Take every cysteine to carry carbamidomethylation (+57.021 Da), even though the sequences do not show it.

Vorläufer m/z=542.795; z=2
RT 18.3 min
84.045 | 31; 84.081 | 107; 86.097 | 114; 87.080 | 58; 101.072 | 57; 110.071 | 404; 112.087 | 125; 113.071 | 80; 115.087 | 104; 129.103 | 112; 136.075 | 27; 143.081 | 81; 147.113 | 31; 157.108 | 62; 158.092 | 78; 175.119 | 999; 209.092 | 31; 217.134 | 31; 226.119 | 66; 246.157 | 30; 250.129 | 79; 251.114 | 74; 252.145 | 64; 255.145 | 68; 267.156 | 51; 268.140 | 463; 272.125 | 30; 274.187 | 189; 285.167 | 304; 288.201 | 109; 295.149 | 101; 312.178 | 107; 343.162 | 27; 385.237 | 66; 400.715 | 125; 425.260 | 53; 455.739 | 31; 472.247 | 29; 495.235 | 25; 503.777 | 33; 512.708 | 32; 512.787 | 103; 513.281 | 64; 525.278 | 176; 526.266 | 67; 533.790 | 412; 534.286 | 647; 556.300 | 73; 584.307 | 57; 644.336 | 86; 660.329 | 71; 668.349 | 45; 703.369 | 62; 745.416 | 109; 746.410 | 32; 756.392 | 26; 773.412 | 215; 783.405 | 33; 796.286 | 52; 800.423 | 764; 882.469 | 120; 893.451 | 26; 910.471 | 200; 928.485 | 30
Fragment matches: 175.119 (y1 +R), 312.178 (y2 +H), 425.260 (y3 +I), 556.300 (y4 +M), 703.369 (y5 +F), 800.423 (y6 +P), 400.715 (y6++), 285.167 (b2 +QR), 660.329 (b5 +PFM), 773.412 (b6 +I), 910.471 (b7 +H), 455.739 (b7++), 157.108 (y1-H2O), 158.092 (y1-NH3), 295.149 (y2-NH3), 267.156 (b2-H2O), 268.140 (b2-NH3), 756.392 (b6-NH3), 893.451 (b7-NH3), 101.072 (a1), 745.416 (a6), 533.790 (prec-H2O++), 534.286 (prec-NH3++), 84.045 (immonium Q-NH3), 86.097 (immonium L/I), 110.071 (immonium H), 112.087 (immonium R-NH3)
Best hit: QRPFMIHR
How sure: confident, 99%
Formula: C48H77N17O10S
Bond coverage: 6 of 7
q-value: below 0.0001
Protein match: Threonine--tRNA ligase (thrS, Q0RFD7)
Taxon: Frankia alni
Precursor neutral mass: 1083.575 Da
Order not fixed by the main ion series: Q1-R2

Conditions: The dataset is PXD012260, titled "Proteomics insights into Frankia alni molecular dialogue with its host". The sample under study is from Frankia alni ACN14a. Conditions of this sample: strain: ACN14a. Digestion protease: trypsin. The peptides were measured on Q Exactive.